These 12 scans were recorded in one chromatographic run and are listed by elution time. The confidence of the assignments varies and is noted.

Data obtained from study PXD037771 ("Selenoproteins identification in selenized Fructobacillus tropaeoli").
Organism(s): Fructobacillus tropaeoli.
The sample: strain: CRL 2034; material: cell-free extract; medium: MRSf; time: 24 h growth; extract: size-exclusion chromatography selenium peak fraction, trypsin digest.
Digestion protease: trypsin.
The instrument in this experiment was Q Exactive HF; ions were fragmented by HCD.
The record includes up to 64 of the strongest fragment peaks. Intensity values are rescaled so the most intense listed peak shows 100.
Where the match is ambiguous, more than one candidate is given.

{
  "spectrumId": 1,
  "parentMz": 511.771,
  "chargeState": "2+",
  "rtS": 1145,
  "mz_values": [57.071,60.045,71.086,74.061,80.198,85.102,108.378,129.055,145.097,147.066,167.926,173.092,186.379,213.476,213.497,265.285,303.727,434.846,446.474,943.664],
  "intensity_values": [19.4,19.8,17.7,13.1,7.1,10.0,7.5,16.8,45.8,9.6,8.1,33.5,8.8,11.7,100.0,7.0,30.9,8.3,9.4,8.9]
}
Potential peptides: no reliable match

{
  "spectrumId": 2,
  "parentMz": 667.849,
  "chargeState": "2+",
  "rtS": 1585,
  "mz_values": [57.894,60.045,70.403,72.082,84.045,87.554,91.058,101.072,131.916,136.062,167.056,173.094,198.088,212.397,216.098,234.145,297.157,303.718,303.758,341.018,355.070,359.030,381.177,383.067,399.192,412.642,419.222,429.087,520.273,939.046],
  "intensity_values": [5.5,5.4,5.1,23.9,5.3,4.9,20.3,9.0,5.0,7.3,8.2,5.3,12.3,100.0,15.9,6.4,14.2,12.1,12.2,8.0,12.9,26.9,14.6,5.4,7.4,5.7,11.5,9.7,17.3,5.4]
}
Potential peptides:
1. QSVTAGTAVTGQSK (prob. 0.90)
Share of listed intensity explained: 32%
Annotation: imm. S at 60.045, imm. V at 72.082, imm. Q-NH3 at 84.045, a1 at 101.072, b2-H2O at 198.088, b2 at 216.098, y2 at 234.145, b3-H2O at 297.157, b4-NH3 at 399.192, y4 at 419.222, y5 at 520.273

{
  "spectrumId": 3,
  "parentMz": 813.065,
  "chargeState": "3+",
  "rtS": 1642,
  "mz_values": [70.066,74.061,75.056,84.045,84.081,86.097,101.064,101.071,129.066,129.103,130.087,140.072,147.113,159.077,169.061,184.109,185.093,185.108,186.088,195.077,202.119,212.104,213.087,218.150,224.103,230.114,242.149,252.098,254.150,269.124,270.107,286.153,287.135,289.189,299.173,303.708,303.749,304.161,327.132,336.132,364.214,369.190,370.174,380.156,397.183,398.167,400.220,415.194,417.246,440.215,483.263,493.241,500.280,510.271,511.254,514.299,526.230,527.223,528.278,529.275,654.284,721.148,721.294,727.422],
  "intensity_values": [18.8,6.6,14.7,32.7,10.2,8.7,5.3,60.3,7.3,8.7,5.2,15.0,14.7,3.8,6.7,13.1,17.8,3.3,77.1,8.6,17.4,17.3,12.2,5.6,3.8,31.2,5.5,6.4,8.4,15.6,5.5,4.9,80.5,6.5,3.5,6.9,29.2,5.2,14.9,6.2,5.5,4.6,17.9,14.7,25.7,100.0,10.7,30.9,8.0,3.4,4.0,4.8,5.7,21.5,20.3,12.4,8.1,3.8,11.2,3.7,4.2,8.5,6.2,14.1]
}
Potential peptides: not identified

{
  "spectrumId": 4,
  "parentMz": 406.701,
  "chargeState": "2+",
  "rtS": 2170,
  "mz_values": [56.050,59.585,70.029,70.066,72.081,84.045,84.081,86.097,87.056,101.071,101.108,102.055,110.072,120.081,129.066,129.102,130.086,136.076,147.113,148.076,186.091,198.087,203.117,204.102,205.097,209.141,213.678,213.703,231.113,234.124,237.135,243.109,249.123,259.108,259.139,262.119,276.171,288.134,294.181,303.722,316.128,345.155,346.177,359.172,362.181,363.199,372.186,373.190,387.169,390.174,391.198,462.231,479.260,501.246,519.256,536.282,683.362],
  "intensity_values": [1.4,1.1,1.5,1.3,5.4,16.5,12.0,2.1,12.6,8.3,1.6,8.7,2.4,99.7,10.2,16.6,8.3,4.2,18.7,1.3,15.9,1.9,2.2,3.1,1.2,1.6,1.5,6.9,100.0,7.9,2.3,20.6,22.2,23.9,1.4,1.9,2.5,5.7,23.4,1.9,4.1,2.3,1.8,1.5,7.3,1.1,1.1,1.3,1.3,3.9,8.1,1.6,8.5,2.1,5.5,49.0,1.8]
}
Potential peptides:
1. EFGANFK (prob. 0.95)
Share of listed intensity explained: 68%
Annotation: imm. E-H2O at 84.045, imm. K-NH3 at 84.081, imm. N at 87.056, internal GA-CO at 101.071, imm. K at 101.108, a1 at 102.055, imm. F at 120.081, internal GA at 129.066, y1-H2O at 129.102, y1-NH3 at 130.086, y1 at 147.113, internal FG at 205.097, internal NF-CO at 234.124, internal GAN at 243.109, a2 at 249.123, b2-H2O at 259.108, internal NF at 262.119, y2-H2O at 276.171, y2 at 294.181, b3-H2O at 316.128, b4-H2O at 387.169, internal FGAN at 390.174, y3-NH3 at 391.198, y4-NH3 at 462.231, y4 at 479.260, y5-NH3 at 519.256, y5 at 536.282

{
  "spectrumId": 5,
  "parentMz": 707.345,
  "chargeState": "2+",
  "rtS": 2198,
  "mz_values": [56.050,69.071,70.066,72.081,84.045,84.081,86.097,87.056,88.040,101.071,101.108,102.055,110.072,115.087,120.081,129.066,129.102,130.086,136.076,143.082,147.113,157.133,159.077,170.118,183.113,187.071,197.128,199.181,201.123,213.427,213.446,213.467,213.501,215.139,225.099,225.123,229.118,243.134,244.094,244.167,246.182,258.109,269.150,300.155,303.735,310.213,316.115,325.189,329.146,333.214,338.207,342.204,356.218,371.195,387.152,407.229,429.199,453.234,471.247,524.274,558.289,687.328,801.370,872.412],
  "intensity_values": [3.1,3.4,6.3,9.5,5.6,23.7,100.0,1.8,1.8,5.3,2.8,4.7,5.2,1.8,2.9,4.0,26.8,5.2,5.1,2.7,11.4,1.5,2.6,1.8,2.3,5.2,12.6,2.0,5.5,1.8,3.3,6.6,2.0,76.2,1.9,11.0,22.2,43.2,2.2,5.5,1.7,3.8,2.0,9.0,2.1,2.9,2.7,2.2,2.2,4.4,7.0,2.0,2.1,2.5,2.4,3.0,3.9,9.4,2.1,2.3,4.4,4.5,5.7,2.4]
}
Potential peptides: none found

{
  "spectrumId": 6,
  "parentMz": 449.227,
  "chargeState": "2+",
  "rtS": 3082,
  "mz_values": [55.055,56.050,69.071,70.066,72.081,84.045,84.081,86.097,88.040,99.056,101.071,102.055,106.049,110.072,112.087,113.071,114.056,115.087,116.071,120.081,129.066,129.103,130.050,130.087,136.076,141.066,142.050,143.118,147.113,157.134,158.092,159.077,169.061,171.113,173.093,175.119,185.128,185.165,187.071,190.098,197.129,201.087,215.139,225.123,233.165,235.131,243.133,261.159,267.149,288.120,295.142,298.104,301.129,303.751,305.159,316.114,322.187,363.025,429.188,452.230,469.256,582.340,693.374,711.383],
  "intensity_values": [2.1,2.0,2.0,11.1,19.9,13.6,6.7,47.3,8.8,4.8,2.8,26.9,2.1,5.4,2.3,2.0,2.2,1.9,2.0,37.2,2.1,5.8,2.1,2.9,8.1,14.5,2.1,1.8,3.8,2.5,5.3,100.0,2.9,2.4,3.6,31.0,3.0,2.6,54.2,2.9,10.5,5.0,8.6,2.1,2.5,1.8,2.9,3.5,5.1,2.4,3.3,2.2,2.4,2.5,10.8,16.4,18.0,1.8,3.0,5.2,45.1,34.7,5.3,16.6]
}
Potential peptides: no reliable match

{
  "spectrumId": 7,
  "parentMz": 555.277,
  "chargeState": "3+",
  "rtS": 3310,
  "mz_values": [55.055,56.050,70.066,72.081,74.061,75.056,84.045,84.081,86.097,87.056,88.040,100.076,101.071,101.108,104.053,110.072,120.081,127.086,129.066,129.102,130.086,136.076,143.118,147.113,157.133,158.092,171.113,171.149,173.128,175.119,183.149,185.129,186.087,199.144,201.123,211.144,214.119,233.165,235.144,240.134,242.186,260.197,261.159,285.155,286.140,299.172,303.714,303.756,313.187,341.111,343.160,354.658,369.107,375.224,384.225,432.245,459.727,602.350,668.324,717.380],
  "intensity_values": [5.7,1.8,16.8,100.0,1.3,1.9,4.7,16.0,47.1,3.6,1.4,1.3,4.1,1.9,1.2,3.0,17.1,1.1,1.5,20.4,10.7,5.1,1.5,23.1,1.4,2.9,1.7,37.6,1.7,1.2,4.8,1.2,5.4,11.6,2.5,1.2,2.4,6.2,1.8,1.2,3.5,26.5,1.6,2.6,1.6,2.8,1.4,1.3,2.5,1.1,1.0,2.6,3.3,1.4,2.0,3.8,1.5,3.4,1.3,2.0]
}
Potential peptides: not identified

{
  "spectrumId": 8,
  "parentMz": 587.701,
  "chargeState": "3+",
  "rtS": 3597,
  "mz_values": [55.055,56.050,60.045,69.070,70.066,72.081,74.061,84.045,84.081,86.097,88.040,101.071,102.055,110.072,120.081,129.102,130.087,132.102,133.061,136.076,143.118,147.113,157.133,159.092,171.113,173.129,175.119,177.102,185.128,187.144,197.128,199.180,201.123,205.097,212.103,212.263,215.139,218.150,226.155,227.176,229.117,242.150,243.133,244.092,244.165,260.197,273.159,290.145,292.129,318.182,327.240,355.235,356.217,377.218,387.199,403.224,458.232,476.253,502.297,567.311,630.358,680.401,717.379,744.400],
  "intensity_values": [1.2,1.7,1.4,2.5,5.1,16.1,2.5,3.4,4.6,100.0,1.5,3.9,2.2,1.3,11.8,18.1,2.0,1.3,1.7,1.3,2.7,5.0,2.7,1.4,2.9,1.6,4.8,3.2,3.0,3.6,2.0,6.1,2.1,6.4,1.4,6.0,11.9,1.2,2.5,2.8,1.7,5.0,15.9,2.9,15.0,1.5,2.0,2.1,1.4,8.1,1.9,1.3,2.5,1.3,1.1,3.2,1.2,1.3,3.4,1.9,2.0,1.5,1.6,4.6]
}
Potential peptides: no confident match

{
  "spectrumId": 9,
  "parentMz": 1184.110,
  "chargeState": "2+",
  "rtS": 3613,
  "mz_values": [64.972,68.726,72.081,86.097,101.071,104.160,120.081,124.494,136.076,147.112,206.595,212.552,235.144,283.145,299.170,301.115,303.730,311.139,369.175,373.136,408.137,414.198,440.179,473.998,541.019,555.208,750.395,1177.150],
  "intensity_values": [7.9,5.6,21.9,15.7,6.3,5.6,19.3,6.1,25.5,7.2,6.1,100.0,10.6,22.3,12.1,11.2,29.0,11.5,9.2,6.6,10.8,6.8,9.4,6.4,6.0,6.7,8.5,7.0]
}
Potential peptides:
1. FYEDQGLVGPDVVVVASGSSTLK (prob. 0.60)
Annotation: imm. V at 72.081, imm. L/I at 86.097, imm. Q at 101.071, imm. F at 120.081, imm. Y at 136.076, y1 at 147.112, a2 at 283.145, internal QGL at 299.170, internal DQG at 301.115, b2 at 311.139, internal VGPD at 369.175, internal EDQ at 373.136, internal YED at 408.137, internal DQGL at 414.198, b3 at 440.179, b4 at 555.208, y8 at 750.395

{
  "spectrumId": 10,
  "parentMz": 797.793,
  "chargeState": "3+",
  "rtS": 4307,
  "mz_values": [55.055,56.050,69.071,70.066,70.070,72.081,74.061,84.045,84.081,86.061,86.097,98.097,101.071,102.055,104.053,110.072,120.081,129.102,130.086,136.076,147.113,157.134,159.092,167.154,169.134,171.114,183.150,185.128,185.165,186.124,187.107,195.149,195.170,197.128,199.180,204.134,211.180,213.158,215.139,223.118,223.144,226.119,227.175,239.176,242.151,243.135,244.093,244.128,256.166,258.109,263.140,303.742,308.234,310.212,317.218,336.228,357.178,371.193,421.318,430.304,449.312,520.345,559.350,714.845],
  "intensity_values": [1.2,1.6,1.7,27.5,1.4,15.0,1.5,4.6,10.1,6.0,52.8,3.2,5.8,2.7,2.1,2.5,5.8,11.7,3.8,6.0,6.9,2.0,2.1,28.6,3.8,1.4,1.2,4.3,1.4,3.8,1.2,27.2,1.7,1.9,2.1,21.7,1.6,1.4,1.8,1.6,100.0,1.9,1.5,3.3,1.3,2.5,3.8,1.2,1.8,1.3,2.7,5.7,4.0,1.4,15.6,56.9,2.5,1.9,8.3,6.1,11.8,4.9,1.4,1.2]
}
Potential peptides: unknown

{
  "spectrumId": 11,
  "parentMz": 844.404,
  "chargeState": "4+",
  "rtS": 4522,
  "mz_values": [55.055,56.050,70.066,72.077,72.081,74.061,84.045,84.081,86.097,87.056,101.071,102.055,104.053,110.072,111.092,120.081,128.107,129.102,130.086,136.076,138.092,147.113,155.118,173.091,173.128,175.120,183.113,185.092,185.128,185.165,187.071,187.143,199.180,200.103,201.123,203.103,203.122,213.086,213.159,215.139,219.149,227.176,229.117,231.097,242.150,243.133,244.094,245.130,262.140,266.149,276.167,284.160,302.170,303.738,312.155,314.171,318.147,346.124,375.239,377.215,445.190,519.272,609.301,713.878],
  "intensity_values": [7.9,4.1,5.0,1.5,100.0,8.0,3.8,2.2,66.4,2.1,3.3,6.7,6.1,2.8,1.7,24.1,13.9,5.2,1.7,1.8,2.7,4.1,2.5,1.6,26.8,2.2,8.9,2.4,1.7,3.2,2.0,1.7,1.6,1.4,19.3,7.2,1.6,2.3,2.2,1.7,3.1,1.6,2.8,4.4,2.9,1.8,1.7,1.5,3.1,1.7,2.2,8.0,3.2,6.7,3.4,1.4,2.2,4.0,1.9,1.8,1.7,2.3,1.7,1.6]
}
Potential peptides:
1. VTEDLENMHFNTAISTLMVFVNDAYKEDK (prob. 0.60)
Annotation: imm. V at 72.081, y1 2+ at 74.061, imm. E-H2O at 84.045, imm. K-NH3 at 84.081, imm. L/I at 86.097, imm. N at 87.056, imm. E at 102.055, imm. M at 104.053, imm. H at 110.072, imm. F at 120.081, y1-H2O at 129.102, y1-NH3 at 130.086, imm. Y at 136.076, y1 at 147.113, internal TA at 173.091, a2 at 173.128, b2-H2O at 183.113, internal AI at 185.128, internal DA at 187.071, internal TL-CO at 187.143, b2 at 201.123, internal TE-CO at 203.103, internal TE-H2O at 213.086, internal TL at 215.139, internal DL at 229.117, internal TE at 231.097, internal LE at 243.133, internal EN at 244.094, internal LM at 245.130, y2 at 262.140, a3 at 302.170, b3-H2O at 312.155, internal TED at 346.124, b4 at 445.190, y4 at 519.272

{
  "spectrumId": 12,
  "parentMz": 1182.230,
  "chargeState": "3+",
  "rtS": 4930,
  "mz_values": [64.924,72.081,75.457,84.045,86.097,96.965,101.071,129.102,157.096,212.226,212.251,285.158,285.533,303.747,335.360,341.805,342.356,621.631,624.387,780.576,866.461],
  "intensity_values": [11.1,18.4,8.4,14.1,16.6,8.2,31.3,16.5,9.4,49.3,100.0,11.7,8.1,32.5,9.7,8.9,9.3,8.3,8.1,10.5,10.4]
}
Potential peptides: no reliable match